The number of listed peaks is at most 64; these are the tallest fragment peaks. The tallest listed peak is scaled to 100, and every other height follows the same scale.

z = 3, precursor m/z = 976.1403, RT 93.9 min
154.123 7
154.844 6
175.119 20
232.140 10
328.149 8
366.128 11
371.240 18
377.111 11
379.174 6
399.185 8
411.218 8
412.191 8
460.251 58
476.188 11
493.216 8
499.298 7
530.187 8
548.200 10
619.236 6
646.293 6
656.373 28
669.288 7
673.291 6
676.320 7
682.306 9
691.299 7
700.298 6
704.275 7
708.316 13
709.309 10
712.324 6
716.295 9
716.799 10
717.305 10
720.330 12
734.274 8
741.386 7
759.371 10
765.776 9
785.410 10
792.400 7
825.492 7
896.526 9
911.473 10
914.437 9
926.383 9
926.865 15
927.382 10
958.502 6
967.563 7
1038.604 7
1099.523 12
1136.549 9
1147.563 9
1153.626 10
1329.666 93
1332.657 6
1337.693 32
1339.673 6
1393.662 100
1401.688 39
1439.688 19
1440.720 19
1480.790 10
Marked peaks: y1 +R at 175.119, y4 +PST at 460.251, y6 +PV at 656.373, y7 +E at 785.410, y10 +GQE at 1099.523, y13 +PNE at 1439.688, y13^2 at 720.330, b18^2 at 914.437
Assignment: AGGVGM(+15.99)VHGLRASYDPNEGQEEPVPSTR
Conf.: 55%
Could also be: none of these - 45%

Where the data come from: This one is from Chlamydomonas reinhardtii. Recorded for this sample: material: cells; extract: N-terminal peptides enriched by strong cation exchange; mix: wild type (light label) and metacaspase mutant (heavy label). Protease used: trypsin. Spectra were acquired by HCD fragmentation; the instrument was Q Exactive HF.